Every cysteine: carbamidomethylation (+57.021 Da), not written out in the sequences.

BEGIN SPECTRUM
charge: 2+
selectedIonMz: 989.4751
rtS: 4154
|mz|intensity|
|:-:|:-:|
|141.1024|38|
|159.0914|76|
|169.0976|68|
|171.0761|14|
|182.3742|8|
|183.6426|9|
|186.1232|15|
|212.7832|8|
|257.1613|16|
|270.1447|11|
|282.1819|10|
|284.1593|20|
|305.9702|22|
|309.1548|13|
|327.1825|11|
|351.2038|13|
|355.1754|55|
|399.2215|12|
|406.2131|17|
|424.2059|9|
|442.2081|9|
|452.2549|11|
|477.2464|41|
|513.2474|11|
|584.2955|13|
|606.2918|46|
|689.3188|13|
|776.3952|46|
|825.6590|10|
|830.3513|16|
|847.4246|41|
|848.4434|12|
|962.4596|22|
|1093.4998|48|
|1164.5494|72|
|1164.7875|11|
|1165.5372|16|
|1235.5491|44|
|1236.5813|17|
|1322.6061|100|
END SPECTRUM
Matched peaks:
406.2131	y3
477.2464	y4
606.2918	y5
776.3952	y7
847.4246	y8
962.4596	y9
1093.4998	y10
1164.5494	y11
1322.6061	y13
399.2215	b4
257.1613	y2-H2O
171.0761	b2-H2O
284.1593	b3-H2O
452.2549	b5-H2O
141.1024	int. PA-CO
169.0976	int. PA
282.1819	int. LPA
355.1754	int. PAW
442.2081	int. PAWS
513.2474	int. PAWSA
159.0914	imm(W)
Candidate: TSLPAWSAAMDAGLEAMQK
Chance of being right: 99%
Not ruled out: nothing close
Calculated monoisotopic mass: 1976.9336 Da | Error: +1.0 ppm | Matched intensity: 74% | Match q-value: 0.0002 | Neutral mass: 1976.936 Da

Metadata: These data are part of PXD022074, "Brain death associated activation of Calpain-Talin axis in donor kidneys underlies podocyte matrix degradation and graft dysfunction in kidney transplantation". Sample origin: Homo sapiens. Experimental condition: run type: fraction series; material: kidney cortex biopsy, pooled; fraction: gel slice 12. Protein digestion was performed with trypsin. Source instrument: Q Exactive HF.